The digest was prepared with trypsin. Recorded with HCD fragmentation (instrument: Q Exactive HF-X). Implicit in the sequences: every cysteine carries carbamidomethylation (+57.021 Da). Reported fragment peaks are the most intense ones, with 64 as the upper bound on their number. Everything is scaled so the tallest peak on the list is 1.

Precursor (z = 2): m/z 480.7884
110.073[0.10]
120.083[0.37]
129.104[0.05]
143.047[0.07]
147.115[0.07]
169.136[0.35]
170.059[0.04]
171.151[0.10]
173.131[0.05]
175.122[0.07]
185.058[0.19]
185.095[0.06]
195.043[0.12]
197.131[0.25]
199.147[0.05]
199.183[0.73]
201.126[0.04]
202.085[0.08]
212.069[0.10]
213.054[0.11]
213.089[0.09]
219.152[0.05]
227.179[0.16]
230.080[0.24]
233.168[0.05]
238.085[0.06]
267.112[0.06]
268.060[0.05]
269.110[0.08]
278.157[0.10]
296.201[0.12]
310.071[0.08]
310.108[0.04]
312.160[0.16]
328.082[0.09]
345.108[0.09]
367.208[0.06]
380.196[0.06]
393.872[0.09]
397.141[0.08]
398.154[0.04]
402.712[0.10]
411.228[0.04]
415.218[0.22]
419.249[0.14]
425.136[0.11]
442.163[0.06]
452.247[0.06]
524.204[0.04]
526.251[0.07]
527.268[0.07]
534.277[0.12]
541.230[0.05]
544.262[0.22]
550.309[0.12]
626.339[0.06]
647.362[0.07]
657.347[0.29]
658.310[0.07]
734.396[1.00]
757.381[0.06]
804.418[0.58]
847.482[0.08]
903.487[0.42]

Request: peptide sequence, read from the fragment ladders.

In neutral form, the 2+ precursor at m/z 480.7884 has a mass of 959.562 Da.

In the y series, reading runs from the C-terminus and begins at water plus a proton (19.018):
y1 175.122: +156.104 = R
y3 419.249: +244.127 = maybe F + P, or L/I + M; order not shown
y4 534.277: +115.028 = D
y5 647.362: +113.085 = L/I
y6 734.396: +87.034 = S
y7 847.482: +113.086 = L/I
From the end of the y ladder to the whole peptide (MH+): 113.09 = L/I

Partial sequence: LLSLD[gap 244.127]R. L is written for L/I.

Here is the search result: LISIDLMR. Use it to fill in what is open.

LM accounts for the 244.127 gap (calc. 244.125).
The peptide's calculated mass is 959.547 Da.

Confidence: firm
Annotation: y1 at 175.122, a2 at 199.183, b2 at 227.179, b3-H2O at 296.201, y3 at 419.249, y4 at 534.277, y5 at 647.362, y6 at 734.396, y7 at 847.482